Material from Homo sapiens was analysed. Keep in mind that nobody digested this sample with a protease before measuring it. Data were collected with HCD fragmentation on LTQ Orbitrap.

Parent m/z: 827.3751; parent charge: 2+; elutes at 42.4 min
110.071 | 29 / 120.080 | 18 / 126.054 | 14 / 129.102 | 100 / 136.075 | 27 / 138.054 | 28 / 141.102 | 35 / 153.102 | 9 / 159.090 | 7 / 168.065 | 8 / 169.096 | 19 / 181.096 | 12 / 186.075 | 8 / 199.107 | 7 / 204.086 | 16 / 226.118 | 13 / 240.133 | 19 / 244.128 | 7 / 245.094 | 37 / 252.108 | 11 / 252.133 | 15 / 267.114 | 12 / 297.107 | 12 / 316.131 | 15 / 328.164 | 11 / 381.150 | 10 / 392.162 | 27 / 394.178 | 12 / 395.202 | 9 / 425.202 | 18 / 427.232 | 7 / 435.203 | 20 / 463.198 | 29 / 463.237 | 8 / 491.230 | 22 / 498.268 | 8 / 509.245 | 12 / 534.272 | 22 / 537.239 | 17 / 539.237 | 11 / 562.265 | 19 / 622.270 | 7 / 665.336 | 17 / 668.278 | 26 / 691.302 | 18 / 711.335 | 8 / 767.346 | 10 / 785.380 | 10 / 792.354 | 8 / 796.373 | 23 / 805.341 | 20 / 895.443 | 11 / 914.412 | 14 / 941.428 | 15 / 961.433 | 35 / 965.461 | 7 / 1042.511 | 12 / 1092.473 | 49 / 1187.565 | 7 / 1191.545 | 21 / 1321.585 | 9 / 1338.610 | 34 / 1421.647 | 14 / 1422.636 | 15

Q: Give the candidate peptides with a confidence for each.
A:
1. APM[Oxidation]FVMGVNHEKYD, probability 0.99

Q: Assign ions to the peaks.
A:
297.107  y2 +YD
425.202  y3 +K
691.302  y5 +HE
805.341  y6 +N
961.433  y8 +GV
1092.473  y9 +M
1191.545  y10 +V
1338.610  y11 +F
169.096  b2 +AP
316.131  b3 +M[Oxidation]
463.198  b4 +F
562.265  b5 +V
1321.585  y11-NH3
1421.647  y12-CH4SO
252.133  b3-CH4SO
498.268  b5-CH4SO
141.102  a2
435.203  a4
534.272  a5
381.150  internal NHE
392.162  internal PM[Oxidation]F
394.178  internal M[Oxidation]FV
395.202  internal HEK
491.230  internal PM[Oxidation]FV
509.245  internal NHEK
622.270  internal PM[Oxidation]FVM
110.071  immonium H
120.080  immonium F
136.075  immonium Y

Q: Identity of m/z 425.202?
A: The ion y3 gives the peak at m/z 425.202; it corresponds to the last 3 residues (KYD), charge 1+.

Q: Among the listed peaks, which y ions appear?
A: y2, y3, y5, y6, y8, y9, y10 and y11.

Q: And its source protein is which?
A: Glyceraldehyde-3-phosphate dehydrogenase (GAPDH, P04406), residues 128 to 141.

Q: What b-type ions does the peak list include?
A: b2, b3, b4 and b5.